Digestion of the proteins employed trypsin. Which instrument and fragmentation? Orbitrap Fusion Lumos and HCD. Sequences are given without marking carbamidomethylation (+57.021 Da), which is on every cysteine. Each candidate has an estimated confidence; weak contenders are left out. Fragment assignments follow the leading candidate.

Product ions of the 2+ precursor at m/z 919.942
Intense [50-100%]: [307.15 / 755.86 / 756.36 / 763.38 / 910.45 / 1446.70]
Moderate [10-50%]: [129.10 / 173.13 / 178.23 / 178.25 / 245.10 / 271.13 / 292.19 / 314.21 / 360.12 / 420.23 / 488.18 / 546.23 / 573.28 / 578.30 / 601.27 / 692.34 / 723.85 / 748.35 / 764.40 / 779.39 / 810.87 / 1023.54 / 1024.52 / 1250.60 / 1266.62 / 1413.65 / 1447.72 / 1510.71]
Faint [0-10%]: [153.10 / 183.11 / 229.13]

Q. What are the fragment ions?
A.
y2 +CK: 307.15
y3 +I: 420.23
y5 +SA: 578.30
y6 +N: 692.34
y7 +A: 763.38
y8 +F: 910.45
y9 +I: 1023.54
y11 +DQ: 1266.62
y12 +M(ox): 1413.65
y13 +P: 1510.71
y13^2: 755.86
b5: 573.28
y1-18: 129.10
y13-64^2: 723.85
b2-18: 183.11
a2: 173.13
internal-PM(ox): 245.10
internal-PM(ox)D: 360.12
internal-QPM(ox)D: 488.18
internal-PM(ox)DQI: 601.27
y13^2 isotope: 756.36

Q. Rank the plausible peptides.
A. ISQPM(ox)DQIFANSAICK [99%]